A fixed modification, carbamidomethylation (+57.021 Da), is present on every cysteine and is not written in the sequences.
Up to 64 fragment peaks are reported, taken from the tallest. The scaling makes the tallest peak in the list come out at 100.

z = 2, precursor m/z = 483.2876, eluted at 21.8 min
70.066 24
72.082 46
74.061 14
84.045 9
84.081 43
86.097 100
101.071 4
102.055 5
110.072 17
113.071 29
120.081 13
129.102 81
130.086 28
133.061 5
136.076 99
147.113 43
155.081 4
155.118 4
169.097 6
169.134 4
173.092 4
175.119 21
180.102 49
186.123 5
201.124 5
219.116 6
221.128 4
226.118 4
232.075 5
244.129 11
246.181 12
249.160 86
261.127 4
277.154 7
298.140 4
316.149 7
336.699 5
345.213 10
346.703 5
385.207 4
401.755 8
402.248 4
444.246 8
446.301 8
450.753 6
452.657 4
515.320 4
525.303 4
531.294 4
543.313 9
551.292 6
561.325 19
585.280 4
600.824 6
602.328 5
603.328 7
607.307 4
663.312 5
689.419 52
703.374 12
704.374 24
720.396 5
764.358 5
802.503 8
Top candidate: YIKDSIVK [0.99]
Error: +1.4 ppm
Share of listed intensity explained: 67%
Cleavages seen: 7 of 7
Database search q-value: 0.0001
Order not shown by the fragments: none
Fragment matches:
70.066 24 ?
72.082 46 V immonium
74.061 14 ?
84.045 9 ?
84.081 43 K-NH3 immonium
86.097 100 L/I immonium
101.071 4 ?
102.055 5 ?
110.072 17 ?
113.071 29 ?
120.081 13 ?
129.102 81 y1-H2O
130.086 28 y1-NH3
133.061 5 ?
136.076 99 Y immonium
147.113 43 y1
155.081 4 ?
155.118 4 ?
169.097 6 ?
169.134 4 ?
173.092 4 ?
175.119 21 ?
180.102 49 ?
186.123 5 ?
201.124 5 internal-SI
219.116 6 ?
221.128 4 ?
226.118 4 ?
232.075 5 ?
244.129 11 internal-KD
246.181 12 y2
249.160 86 a2
261.127 4 ?
277.154 7 b2
298.140 4 internal-DSI-H2O
316.149 7 internal-DSI
336.699 5 y6-NH3^2
345.213 10 y6^2
346.703 5 ?
385.207 4 ?
401.755 8 y7^2
402.248 4 ?
444.246 8 internal-IKDS
446.301 8 y4
450.753 6 ?
452.657 4 ?
515.320 4 ?
525.303 4 ?
531.294 4 ?
543.313 9 y5-H2O
551.292 6 ?
561.325 19 y5
585.280 4 ?
600.824 6 ?
602.328 5 ?
603.328 7 ?
607.307 4 b5
663.312 5 ?
689.419 52 y6
703.374 12 ?
704.374 24 ?
720.396 5 b6
764.358 5 ?
802.503 8 y7

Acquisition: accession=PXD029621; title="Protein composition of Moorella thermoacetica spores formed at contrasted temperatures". The sample was taken from Moorella thermoacetica ATCC 39073. Conditions of this sample: strain: ATCC 39073; material: spores; treatment: sporulation at 55 °C; medium: meat liver agar; extract: total spore protein extract. Enzyme: trypsin. The instrument in this experiment was Exactive Plus; ions were fragmented by HCD.